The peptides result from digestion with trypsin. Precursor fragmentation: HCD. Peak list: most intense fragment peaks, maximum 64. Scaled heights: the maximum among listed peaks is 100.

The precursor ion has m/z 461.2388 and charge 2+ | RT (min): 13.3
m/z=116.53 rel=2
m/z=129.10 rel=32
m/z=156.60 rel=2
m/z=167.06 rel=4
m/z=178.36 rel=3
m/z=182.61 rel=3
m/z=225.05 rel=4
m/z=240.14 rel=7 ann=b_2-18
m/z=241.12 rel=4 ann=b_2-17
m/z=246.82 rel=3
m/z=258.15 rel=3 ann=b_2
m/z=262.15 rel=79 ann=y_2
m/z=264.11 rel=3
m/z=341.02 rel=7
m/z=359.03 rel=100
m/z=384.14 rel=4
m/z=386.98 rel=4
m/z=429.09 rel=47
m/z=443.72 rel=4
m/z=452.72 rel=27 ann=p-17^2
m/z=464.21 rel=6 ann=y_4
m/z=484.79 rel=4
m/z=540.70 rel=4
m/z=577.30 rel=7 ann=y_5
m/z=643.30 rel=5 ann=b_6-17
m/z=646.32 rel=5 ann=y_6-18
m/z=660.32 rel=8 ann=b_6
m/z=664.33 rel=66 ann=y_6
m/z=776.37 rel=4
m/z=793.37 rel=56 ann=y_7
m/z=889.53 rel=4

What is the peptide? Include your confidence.
KESLSDSR [confident, 99%]

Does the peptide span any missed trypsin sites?
Yes; the enzyme missed 1, after K1.

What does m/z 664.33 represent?
m/z: 664.33 | Ion: y_6 | Description: the last 6 residues (SLSDSR), charge 1+